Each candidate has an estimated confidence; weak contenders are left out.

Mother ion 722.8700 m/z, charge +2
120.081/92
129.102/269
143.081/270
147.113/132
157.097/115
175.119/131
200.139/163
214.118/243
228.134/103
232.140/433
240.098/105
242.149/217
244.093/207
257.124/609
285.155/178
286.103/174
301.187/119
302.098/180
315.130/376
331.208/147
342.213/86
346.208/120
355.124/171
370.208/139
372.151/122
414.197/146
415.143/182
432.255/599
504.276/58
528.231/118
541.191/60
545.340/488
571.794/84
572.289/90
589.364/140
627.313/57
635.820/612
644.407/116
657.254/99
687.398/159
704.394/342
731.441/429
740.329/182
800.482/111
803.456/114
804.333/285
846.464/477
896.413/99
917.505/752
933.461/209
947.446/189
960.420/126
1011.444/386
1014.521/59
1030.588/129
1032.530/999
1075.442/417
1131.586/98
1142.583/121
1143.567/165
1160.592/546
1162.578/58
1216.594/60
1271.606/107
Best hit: (+43.01)-IQQDADSVITVGR (99%)
Molecular formula: C59H101N19O23 | Mass error: -4.4 ppm | Share of listed intensity explained: 58% | Taxon: Homo sapiens
Peak assignments: 175.119 -> y(1), 232.140 -> y(2), 331.208 -> y(3), 432.255 -> y(4), 545.340 -> y(5), 644.407 -> y(6), 731.441 -> y(7), 846.464 -> y(8), 917.505 -> y(9), 1032.530 -> y(10), 1160.592 -> y(11), 157.097 -> b(1), 285.155 -> b(2), 1014.521 -> y(10)-H2O, 1142.583 -> y(11)-H2O, 1143.567 -> y(11)-NH3, 571.794 -> y(11)-H2O 2+, 572.289 -> y(11)-NH3 2+, 635.820 -> y(12)-H2O 2+, 129.102 -> a(1), 244.093 -> internal QD, 257.124 -> internal QQ, 302.098 -> internal DAD, 315.130 -> internal QDA, 372.151 -> internal QQD

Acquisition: The sample was obtained from Homo sapiens. The enzyme used for digestion was trypsin. Acquired with HCD fragmentation.